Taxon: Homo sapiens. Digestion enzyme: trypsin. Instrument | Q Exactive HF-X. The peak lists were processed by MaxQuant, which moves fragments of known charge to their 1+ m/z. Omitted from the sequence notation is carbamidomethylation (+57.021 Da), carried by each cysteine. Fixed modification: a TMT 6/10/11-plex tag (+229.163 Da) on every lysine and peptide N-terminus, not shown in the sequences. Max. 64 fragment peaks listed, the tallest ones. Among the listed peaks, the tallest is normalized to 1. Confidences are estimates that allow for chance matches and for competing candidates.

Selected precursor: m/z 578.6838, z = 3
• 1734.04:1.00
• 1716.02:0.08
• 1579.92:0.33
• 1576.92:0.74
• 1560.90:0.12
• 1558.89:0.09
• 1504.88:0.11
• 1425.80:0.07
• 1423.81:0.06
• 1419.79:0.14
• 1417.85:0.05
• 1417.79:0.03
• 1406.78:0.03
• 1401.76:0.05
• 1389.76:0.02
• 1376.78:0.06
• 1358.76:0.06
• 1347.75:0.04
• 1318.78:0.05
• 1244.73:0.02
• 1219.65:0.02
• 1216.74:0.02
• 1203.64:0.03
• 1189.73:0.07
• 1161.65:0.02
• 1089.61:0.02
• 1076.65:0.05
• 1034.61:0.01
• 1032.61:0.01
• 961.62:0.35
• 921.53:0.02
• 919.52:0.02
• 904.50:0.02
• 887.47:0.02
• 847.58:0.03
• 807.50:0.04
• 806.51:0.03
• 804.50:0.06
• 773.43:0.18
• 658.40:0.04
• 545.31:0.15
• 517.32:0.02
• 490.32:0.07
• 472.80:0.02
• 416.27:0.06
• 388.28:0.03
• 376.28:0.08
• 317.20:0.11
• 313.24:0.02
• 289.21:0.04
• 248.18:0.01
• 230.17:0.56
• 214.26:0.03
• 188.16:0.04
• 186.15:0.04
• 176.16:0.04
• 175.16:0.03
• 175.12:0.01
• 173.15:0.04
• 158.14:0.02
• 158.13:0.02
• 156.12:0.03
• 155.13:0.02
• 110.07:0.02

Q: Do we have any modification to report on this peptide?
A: None.

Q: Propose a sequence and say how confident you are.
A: SVEIDNKNK
Conf.: 99%

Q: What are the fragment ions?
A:
m/z 376.28: y1
m/z 490.32: y2
m/z 847.58: y3
m/z 961.62: y4
m/z 1076.65: y5
m/z 1189.73: y6
m/z 1318.78: y7
m/z 1417.85: y8
m/z 317.20: b1
m/z 416.27: b2
m/z 545.31: b3
m/z 658.40: b4
m/z 773.43: b5
m/z 887.47: b6
m/z 1244.73: b7
m/z 1358.76: b8
m/z 472.80: y4-NH3(2+)
m/z 289.21: a1
m/z 388.28: a2
m/z 517.32: a3
m/z 1216.74: a7
m/z 1734.04: precursor
m/z 230.17: intact tag

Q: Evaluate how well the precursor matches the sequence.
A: The calculated value is m/z 578.6837, and the resulting error is +0.2 ppm.

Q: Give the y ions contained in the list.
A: y1, y2, y3, y4, y5, y6, y7 and y8.